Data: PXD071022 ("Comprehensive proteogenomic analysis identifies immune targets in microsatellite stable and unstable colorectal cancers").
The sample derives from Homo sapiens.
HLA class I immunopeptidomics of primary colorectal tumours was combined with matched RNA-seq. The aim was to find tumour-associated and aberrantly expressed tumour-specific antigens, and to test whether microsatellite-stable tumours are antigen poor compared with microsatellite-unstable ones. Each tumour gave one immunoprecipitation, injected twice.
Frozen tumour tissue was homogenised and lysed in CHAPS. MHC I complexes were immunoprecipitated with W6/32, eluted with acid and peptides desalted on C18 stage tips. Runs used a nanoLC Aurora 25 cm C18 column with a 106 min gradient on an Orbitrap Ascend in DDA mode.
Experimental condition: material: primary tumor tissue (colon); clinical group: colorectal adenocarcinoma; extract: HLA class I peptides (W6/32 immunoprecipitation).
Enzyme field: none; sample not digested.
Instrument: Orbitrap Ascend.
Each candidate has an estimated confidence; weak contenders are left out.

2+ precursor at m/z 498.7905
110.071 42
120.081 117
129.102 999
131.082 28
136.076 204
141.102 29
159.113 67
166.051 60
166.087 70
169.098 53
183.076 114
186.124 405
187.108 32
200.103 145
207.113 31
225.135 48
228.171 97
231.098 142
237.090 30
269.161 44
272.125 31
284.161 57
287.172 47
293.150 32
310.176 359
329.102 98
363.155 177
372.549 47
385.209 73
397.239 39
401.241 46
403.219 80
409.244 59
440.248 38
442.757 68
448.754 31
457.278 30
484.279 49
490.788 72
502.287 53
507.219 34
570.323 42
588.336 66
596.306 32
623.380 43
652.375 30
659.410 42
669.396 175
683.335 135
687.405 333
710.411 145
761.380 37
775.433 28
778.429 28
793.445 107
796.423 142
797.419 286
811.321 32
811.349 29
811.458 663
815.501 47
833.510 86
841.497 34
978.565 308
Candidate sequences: {"GKTSTLVKY": 0.99}
PTMs: none | Calculated monoisotopic mass: 995.5651 Da | Precursor error: +1.3 ppm | Explained intensity: 42% | Protein match: F-box DNA helicase 1 (FBH1, Q8NFZ0) | Residues: 468-476 | Protein's organism: Homo sapiens | Residues whose order the peaks leave open: G1-K2, T5-L6
Fragment annotation:
136.076: immonium Y
169.098: b2-NH3
186.124: b2
269.161: b3-H2O
287.172: b3
293.150: y2-NH3
310.176: y2
401.241: internal-STLV
403.219: internal-TSTL
409.244: y3
570.323: b6-H2O
588.336: b6
623.380: y5
659.410: a7
669.396: b7-H2O
687.405: b7
710.411: y6
793.445: y7-H2O
811.458: y7
815.501: b8